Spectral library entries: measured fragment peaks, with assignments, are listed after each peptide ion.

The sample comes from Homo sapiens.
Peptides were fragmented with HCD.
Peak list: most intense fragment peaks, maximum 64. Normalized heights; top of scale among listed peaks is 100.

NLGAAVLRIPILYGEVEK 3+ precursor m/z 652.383
• 865.006 — 100 "y16(2+) isotope"
• 200.139 — 79 "a2"
• 864.508 — 66 "y16(2+)"
• 136.076 — 45 "imm Y"
• 120.081 — 37
• 147.113 — 34 "y1"
• 228.135 — 32 "b2"
• 129.102 — 28 "y1-H2O"
• 130.086 — 24 "y1-NH3"
• 185.165 — 23 "internal-VL-CO"
• 183.113 — 21
• 213.160 — 21 "internal-VL"
• 110.071 — 20
• 926.547 — 19
• 155.118 — 19
• 258.146 — 18 "y2-H2O"
• 800.480 — 18 "y14(2+)"
• 926.040 — 14
• 102.055 — 13 "imm E"
• 201.124 — 12
• 375.224 — 12 "y3"
• 724.349 — 11 "y6"
• 199.181 — 11 "internal-IL-CO"
• 836.493 — 11
• 765.451 — 10 "y13(2+) isotope"
• 715.925 — 10 "y12(2+) isotope"
• 324.676 — 10
• 276.155 — 9 "y2"
• 251.150 — 9
• 173.128 — 8
• 326.245 — 8
• 837.436 — 8 "y7"
• 204.134 — 8
• 285.155 — 8 "b3"
• 676.362 — 8
• 648.342 — 8
• 681.438 — 8
• 141.102 — 8
• 624.292 — 8
• 715.421 — 8 "y12(2+)"
• 466.239 — 7
• 839.433 — 7
• 764.955 — 7 "y13(2+)"
• 211.108 — 7 "b2-NH3"
• 1353.782 — 7
• 561.286 — 7 "y5"
• 187.072 — 7 "internal-GE"
• 227.174 — 7 "internal-IL"
• 901.491 — 7
• 159.113 — 7
• 227.102 — 7
• 143.118 — 7 "internal-LG-CO"
• 249.123 — 4
• 891.572 — 4
• 171.113 — 4 "internal-LG"
• 1047.563 — 4 "y9"
• 211.144 — 4 "internal-IP"
• 589.326 — 4
• 568.357 — 4
• 129.066 — 4 "internal-GA"
• 240.133 — 4
• 101.071 — 4 "internal-GA-CO"
• 1004.654 — 4
• 625.839 — 4
Match confidence: confident

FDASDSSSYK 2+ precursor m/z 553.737
• 120.081 — 100 "imm F"
• 844.371 — 75 "y8"
• 454.974 — 63
• 263.104 — 57 "b2"
• 959.401 — 44 "y9"
• 235.108 — 44 "a2"
• 773.334 — 41 "y7"
• 217.098 — 28
• 571.274 — 24 "y5"
• 686.301 — 20 "y6"
• 490.960 — 18
• 479.979 — 16
• 960.390 — 15
• 496.986 — 10
• 129.102 — 9 "y1-H2O"
• 397.210 — 9 "y3"
• 465.955 — 9
• 464.967 — 8
• 735.346 — 8
• 310.177 — 7 "y2"
• 941.389 — 7 "y9-H2O"
• 826.361 — 7 "y8-H2O"
• 136.076 — 7 "imm Y"
• 147.113 — 6 "y1"
• 484.239 — 6 "y4"
• 213.995 — 5
• 191.118 — 4
• 159.077 — 4 "internal-AS"
• 468.697 — 4
• 480.964 — 4
• 334.139 — 4 "b3"
• 455.965 — 4
• 273.030 — 3
• 424.730 — 3
• 185.165 — 3
• 755.313 — 3
• 453.970 — 3
• 888.438 — 3
• 405.703 — 3
• 175.119 — 2
• 523.261 — 2
• 544.761 — 2
• 478.975 — 2
• 306.991 — 2
• 632.226 — 2
• 130.087 — 2 "y1-NH3"
• 155.082 — 2
• 180.102 — 2
• 442.258 — 2
• 680.249 — 2
• 256.094 — 2
• 110.072 — 2
• 465.032 — 2
• 341.621 — 2
• 232.003 — 2
• 258.145 — 1
• 256.014 — 1
• 239.095 — 1
• 213.087 — 1
• 127.087 — 1
• 133.282 — 1
Match confidence: confident

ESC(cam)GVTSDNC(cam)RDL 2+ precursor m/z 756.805
• 980.408 — 100 "y8"
• 879.360 — 35 "y7"
• 1136.497 — 33 "y10"
• 416.122 — 18 "b4-H2O"
• 133.043 — 16 "imm C(cam)"
• 325.113 — 15
• 359.101 — 15 "b3-H2O"
• 1079.476 — 12 "y9"
• 792.329 — 11 "y6"
• 677.302 — 11 "y5"
• 487.196 — 10
• 341.091 — 9
• 317.127 — 9 "internal-C(cam)GV"
• 434.133 — 8 "b4"
• 505.206 — 7 "a5"
• 218.059 — 6 "internal-C(cam)G"
• 289.132 — 6
• 515.190 — 6 "b5-H2O"
• 1296.522 — 5 "y11"
• 648.769 — 5 "y11(2+)"
• 616.236 — 5 "b6-H2O"
• 533.201 — 5 "b5"
• 963.389 — 4 "y8-NH3"
• 563.258 — 3 "y4"
• 962.396 — 3 "y8-H2O"
• 343.125 — 3
• 189.087 — 3 "a2"
• 129.102 — 3
• 377.112 — 3 "b3"
• 305.092 — 3 "internal-SC(cam)G"
• 1297.506 — 2
• 250.081 — 2
• 171.076 — 2
• 849.314 — 2
• 199.071 — 2 "b2-H2O"
• 268.091 — 2
• 707.869 — 2
• 418.173 — 2 "internal-C(cam)GVT"
• 102.055 — 2 "a1"
• 403.231 — 2 "y3"
• 248.069 — 2 "internal-SC(cam)"
• 640.258 — 2 "y11-NH3(2+)"
• 639.760 — 2 "y11-H2O(2+)"
• 217.081 — 2 "b2"
• 404.157 — 2 "internal-SC(cam)GV"
• 216.097 — 2
• 246.126 — 2
• 469.184 — 2
• 490.711 — 2 "y8(2+)"
• 376.165 — 2
• 598.232 — 2
• 654.811 — 1
• 1118.491 — 1 "y10-H2O"
• 400.166 — 1
• 201.123 — 1 "internal-VT"
• 867.331 — 1
• 315.073 — 1
• 297.120 — 1
• 634.241 — 1
• 331.108 — 1
• 734.283 — 1
• 738.797 — 1
• 708.357 — 1
• 617.628 — 1
Match confidence: confident

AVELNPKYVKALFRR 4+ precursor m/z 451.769
• 143.117 — 100 "a2"
• 120.080 — 83 "imm F"
• 639.391 — 68 "y10(2+)"
• 175.118 — 40 "y1"
• 539.315 — 36
• 129.101 — 36
• 137.115 — 35
• 215.137 — 34 "internal-EL-CO"
• 136.075 — 28 "imm Y"
• 110.071 — 25
• 696.418 — 25 "y11(2+)"
• 526.818 — 24 "y8(2+)"
• 233.127 — 22
• 426.596 — 21 "y10(3+)"
• 695.351 — 21
• 171.111 — 21 "b2"
• 197.127 — 20
• 252.177 — 16
• 545.319 — 15 "y13(3+)"
• 201.122 — 14 "internal-VE-CO"
• 183.148 — 13
• 348.179 — 12
• 226.153 — 11 "internal-PK"
• 456.253 — 11
• 464.610 — 11 "y11(3+)"
• 181.138 — 10
• 591.368 — 10 "y4"
• 229.116 — 10 "internal-VE"
• 687.899 — 9 "y11-NH3(2+)"
• 243.132 — 9 "internal-EL"
• 225.122 — 9 "internal-EL-H2O"
• 590.867 — 9 "y9(2+)"
• 173.127 — 9
• 458.936 — 8
• 167.092 — 8
• 177.100 — 8
• 211.142 — 8
• 752.950 — 7 "y12(2+)"
• 533.641 — 7
• 219.147 — 6
• 183.112 — 6
• 355.173 — 6
• 228.132 — 6 "internal-LN"
• 630.878 — 6 "y10-NH3(2+)"
• 339.162 — 6
• 155.126 — 6
• 502.184 — 6
• 382.212 — 5
• 445.287 — 5 "y7(2+)"
• 393.164 — 5
• 261.121 — 5
• 502.304 — 5 "y12(3+)"
• 418.210 — 5
• 787.532 — 5
• 199.179 — 4
• 327.177 — 4
• 132.080 — 4
• 212.101 — 4 "internal-NP"
• 155.080 — 4
• 195.089 — 4
• 438.758 — 4
• 221.126 — 4
• 115.086 — 4
• 137.103 — 4
Match confidence: confident

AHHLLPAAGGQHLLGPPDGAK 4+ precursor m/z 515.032
• 641.324 — 100 "y7"
• 459.246 — 92 "b4"
• 346.162 — 90 "b3"
• 572.330 — 75 "b5"
• 754.408 — 74 "y8"
• 110.072 — 57 "imm H"
• 584.303 — 51 "y6"
• 275.171 — 47 "y3"
• 416.203 — 41
• 328.151 — 39 "b3-H2O"
• 251.150 — 34 "internal-HL"
• 867.492 — 34 "y9"
• 141.102 — 30 "internal-PA-CO"
• 619.295 — 28
• 169.097 — 27 "internal-PA"
• 209.103 — 24 "b2"
• 487.249 — 23 "y5"
• 659.348 — 23 "y14(2+)"
• 564.289 — 21
• 529.288 — 19
• 743.393 — 19 "y16(2+)"
• 223.155 — 18 "internal-HL-CO"
• 694.866 — 18 "y15(2+)"
• 310.149 — 18
• 272.671 — 17
• 346.223 — 17
• 147.113 — 16 "y1"
• 544.334 — 16 "a5"
• 451.203 — 15
• 240.134 — 15 "internal-PAA"
• 677.372 — 14
• 1004.547 — 14 "y10"
• 129.102 — 14 "y1-H2O"
• 482.234 — 14 "internal-PAAGGQ"
• 623.831 — 13 "y13(2+)"
• 431.253 — 13 "a4"
• 130.086 — 12 "y1-NH3"
• 635.325 — 12
• 364.233 — 11 "internal-HLL"
• 732.375 — 11
• 493.248 — 10
• 734.393 — 10 "y16-H2O(2+)"
• 566.291 — 10 "y6-H2O"
• 380.167 — 10 "internal-GGQH"
• 606.334 — 10
• 279.146 — 9
• 845.462 — 9
• 366.692 — 9
• 423.213 — 8
• 902.484 — 8
• 536.294 — 8
• 303.120 — 8
• 392.229 — 8
• 424.207 — 8
• 370.713 — 8 "b7(2+)"
• 663.356 — 7
• 704.388 — 7
• 335.195 — 7 "b6(2+)"
• 522.244 — 7
• 435.270 — 7
• 591.303 — 7
• 748.411 — 6
• 371.207 — 6
• 740.424 — 6 "b7"
Match confidence: confident

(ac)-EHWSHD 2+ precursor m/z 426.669
• 110.072 — 100 "imm H"
• 341.141 — 93 "y5(2+)"
• 544.217 — 48 "y4"
• 271.105 — 37 "y2"
• 346.152 — 37
• 309.120 — 36 "b2"
• 260.625 — 31
• 358.136 — 25 "y3"
• 513.341 — 16
• 417.665 — 13 "precursor-H2O(2+)"
• 360.149 — 13 "b5(2+)"
• 681.279 — 13 "y5"
• 225.099 — 13 "internal-SH"
• 274.622 — 12
• 582.232 — 12 "b4"
• 144.066 — 12 "a1"
• 324.146 — 12 "internal-HW"
• 369.155 — 11
• 310.986 — 11
• 332.137 — 11 "y5-H2O(2+)"
• 337.147 — 10
• 172.061 — 10 "b1"
• 341.218 — 10
• 411.179 — 9 "internal-HWS"
• 169.098 — 8
• 215.140 — 8
• 404.656 — 8
• 291.110 — 8 "b2-H2O"
• 283.628 — 7
• 393.169 — 7 "internal-HWS-H2O"
• 495.199 — 7 "b3"
• 681.425 — 4
• 253.093 — 4 "y2-H2O"
• 134.045 — 4 "y1"
• 564.224 — 4 "b4-H2O"
• 143.118 — 4
• 296.150 — 4 "internal-HW-CO"
• 251.620 — 3
• 383.184 — 3
• 321.967 — 3
• 203.128 — 3
• 526.209 — 3 "y4-H2O"
• 138.067 — 3
• 141.103 — 3
• 129.103 — 3
• 284.010 — 3
• 340.127 — 3 "y3-H2O"
• 256.002 — 2
• 416.657 — 2
• 263.114 — 2
• 497.170 — 2
• 467.206 — 2 "a3"
• 159.092 — 2 "imm W"
• 363.155 — 2
• 436.258 — 2
• 514.351 — 2
• 337.645 — 2
• 418.160 — 2
• 304.164 — 2
• 351.144 — 2 "b5-H2O(2+)"
• 385.970 — 2
• 268.167 — 2
• 169.134 — 2
• 453.883 — 2
Match confidence: confident